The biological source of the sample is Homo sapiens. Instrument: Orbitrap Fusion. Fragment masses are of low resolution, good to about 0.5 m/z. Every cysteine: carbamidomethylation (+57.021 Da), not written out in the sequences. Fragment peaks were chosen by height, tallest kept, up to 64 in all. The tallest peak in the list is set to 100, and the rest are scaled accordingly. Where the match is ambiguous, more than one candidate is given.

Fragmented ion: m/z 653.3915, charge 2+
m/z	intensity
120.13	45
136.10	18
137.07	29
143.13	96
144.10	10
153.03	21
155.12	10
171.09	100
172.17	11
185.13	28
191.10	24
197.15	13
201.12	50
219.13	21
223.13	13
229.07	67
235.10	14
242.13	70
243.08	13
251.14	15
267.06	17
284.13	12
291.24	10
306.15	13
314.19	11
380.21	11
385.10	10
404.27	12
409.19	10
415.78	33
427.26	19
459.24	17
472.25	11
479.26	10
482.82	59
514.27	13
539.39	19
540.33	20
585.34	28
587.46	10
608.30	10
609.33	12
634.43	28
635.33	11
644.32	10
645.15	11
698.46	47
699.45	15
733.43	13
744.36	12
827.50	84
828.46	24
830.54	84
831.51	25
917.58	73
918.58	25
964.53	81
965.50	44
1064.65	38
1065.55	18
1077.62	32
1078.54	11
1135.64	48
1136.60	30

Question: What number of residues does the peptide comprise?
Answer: 12 amino acid residues.

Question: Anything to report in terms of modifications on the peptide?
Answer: Yes, it carries a heavy SILAC label on K11 and a heavy SILAC label on K12.

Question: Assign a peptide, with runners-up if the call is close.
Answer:
1. AVAFSPVTELK[Label:13C(6)15N(2)]K[Label:13C(6)15N(2)] 99%

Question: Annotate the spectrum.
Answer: 120.13 -> F immonium; 143.13 -> a2; 153.03 -> b2-H2O; 155.12 -> y1; 171.09 -> b2; 242.13 -> b3; 291.24 -> y2; 404.27 -> y3; 415.78 -> y7 2+; 459.24 -> y8 2+ or b5-NH3; 634.43 -> y5; 635.33 -> y5 isotope; 644.32 -> precursor-H2O 2+; 733.43 -> y6; 830.54 -> y7; 831.51 -> y7 isotope; 917.58 -> y8; 918.58 -> y8 isotope; 1064.65 -> y9; 1065.55 -> y9 isotope; 1135.64 -> y10; 1136.60 -> y10 isotope